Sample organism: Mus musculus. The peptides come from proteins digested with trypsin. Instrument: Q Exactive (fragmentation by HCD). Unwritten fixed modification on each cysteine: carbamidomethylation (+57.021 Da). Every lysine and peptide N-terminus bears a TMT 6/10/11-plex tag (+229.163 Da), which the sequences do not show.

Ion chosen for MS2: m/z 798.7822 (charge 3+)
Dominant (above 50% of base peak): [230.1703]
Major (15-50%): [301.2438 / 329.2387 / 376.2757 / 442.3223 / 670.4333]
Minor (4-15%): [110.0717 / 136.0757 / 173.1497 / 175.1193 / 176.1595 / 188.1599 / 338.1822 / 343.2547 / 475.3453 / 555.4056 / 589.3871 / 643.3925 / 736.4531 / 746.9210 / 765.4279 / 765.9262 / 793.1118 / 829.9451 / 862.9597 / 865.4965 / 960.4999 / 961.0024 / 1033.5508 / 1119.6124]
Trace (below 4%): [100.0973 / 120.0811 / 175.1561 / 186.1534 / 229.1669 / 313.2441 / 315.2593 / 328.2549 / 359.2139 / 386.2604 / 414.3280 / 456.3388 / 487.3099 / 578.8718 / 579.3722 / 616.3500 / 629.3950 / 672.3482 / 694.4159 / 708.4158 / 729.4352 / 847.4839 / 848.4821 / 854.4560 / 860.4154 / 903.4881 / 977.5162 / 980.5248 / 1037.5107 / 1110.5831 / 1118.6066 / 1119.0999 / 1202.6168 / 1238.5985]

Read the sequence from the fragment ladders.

In neutral form, the 3+ precursor at m/z 798.7822 has a mass of 2393.325 Da.

The y-ion series, read from the C-terminus, with a start of 19.018 (water plus a proton):
y1 376.2757: +357.2579 = K(+229.16)
y2 475.3453: +99.0696 = V
y3 589.3871: +114.0418 = N
y4 736.4531: +147.0660 = F
y5 865.4965: +129.0434 = E
y6 980.5248: +115.0283 = D
y8 1238.5985: +258.0737 = a mass that would fit E + E
What is left from the last y ion to MH+: 1155.73 = unidentified residues

b series (read from the N-terminus; start 1.007, a proton):
b1 329.2387: +328.2314 = V with the terminal +229.16
b2 442.3223: +113.0836 = L/I
b3 555.4056: +113.0833 = L/I
b4 670.4333: +115.0277 = D

Given the precursor mass, the b ion at 670.4333 and the y ion at 1238.5985 break bonds that are 486.31 apart: a gap, perhaps E + K(+229.16)

These singly charged ions give only part of the sequence: VLLD[gap 486.31][gap 258.0737]DEFNVK. L = Leu or Ile.

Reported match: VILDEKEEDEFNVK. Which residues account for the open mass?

EK(+229.16) accounts for the 486.31 gap (calc. 486.300).
EE accounts for the 258.0737 gap (calc. 258.085).
The peptide's calculated mass is 2393.330 Da.

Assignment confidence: 99%
Assignments:
* 376.28 = y1+
* 475.35 = y2+
* 589.39 = y3+
* 736.45 = y4+
* 865.50 = y5+
* 980.52 = y6+
* 1238.60 = y8+
* 862.96 = y10++
* 1033.55 = y13++
* 329.24 = b1+
* 442.32 = b2+
* 555.41 = b3+
* 670.43 = b4+
* 578.87 = b6++
* 643.39 = b7++
* 765.43 = b9++
* 829.95 = b10++
* 903.49 = b11++
* 960.50 = b12++
* 847.48 = y5-H2O+
* 301.24 = a1+
* 414.33 = a2+
* 793.11 = precursor-NH3+++
* 487.31 = int. EK
* 616.35 = int. EKE
* 120.08 = imm(F)
* 230.17 = intact tag
* 579.37 = b6++ isotope
* 765.93 = b9++ isotope
* 961.00 = b12++ isotope